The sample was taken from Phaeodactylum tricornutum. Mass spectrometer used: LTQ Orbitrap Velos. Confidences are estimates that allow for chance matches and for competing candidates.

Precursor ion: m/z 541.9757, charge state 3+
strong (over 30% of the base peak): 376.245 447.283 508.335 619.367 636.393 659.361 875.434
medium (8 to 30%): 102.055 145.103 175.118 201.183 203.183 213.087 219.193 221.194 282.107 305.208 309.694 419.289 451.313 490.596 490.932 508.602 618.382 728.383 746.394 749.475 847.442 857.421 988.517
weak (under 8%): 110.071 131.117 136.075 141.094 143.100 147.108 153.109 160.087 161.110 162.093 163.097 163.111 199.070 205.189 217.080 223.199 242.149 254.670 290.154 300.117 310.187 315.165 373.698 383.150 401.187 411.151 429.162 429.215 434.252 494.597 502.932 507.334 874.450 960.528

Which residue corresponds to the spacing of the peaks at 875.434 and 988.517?
The interval measures 113.083 and matches leucine or isoleucine (L/I), residue mass 113.084.

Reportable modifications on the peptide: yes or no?
Yes. What should be reported: an iTRAQ 8-plex tag on the N-terminus and an iTRAQ 8-plex tag on K10.

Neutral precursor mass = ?
The expression (m/z − 1.00728) × 3 evaluates to 1622.905 Da.

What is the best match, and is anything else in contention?
[iTRAQ8plex]-AAPDSELQGK[iTRAQ8plex] (confidence 99%)

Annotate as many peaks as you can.
875.434: b6, 447.283: b2, 508.335: y2, 376.245: b1, 636.393: y3, 619.367: y3-NH3, 659.361: b4, 746.394: b5, 728.383: b5-H2O, 451.313: y1, 102.055: E immonium, 847.442: a6, 305.208: whole tag, 213.087: internal PD, 282.107: internal PDS-H2O, 749.475: y4, 988.517: b7, 419.289: a2, 857.421: b6-H2O, 618.382: y3-H2O, 300.117: internal PDS, 199.070: internal SE-H2O, 429.162: internal PDSE, 242.149: internal LQ, 217.080: internal SE, 960.528: a7, 254.670: y2++, 310.187: y3-NH3++

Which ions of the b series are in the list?
b1, b2, b4, b5, b6 and b7.

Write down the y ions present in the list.
y1, y2, y3 and y4.